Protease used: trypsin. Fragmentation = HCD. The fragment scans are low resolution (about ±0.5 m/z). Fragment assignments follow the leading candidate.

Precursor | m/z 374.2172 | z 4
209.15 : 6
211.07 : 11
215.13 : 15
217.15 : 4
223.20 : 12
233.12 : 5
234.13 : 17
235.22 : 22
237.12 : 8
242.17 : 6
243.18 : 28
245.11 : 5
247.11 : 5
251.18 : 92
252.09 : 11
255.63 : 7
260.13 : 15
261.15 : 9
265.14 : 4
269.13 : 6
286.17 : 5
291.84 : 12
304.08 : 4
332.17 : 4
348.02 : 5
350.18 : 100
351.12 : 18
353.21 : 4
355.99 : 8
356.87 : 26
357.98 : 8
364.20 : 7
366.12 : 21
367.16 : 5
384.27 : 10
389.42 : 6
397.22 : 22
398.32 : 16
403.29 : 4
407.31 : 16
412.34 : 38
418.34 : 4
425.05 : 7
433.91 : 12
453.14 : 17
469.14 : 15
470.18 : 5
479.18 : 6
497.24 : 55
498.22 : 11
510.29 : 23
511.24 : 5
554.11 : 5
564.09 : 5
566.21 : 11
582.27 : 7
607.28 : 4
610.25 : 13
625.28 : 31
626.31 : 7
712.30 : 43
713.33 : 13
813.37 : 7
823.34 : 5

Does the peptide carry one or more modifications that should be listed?
Negative.

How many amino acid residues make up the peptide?
Peptide length = 13 residues.

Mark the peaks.
260.13 y2; 397.22 y3; 510.29 y4; 255.63 y4^2; 625.28 y5; 712.30 y6; 356.87 y6^2; 813.37 y7; 407.31 y7^2; 251.18 b2; 350.18 b3; 497.24 b4; 610.25 b5; 412.34 b11^3; 242.17 y2-H2O; 607.28 y5-H2O; 233.12 b2-H2O; 223.20 a2; 351.12 b3 13C; 498.22 b4 13C; 511.24 y4 13C; 626.31 y5 13C; 713.33 y6 13C

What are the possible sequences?
1) IHVFIATSDIHLK	99%

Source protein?
2-isopropylmalate synthase (leuA, P94565), residues 95 to 107.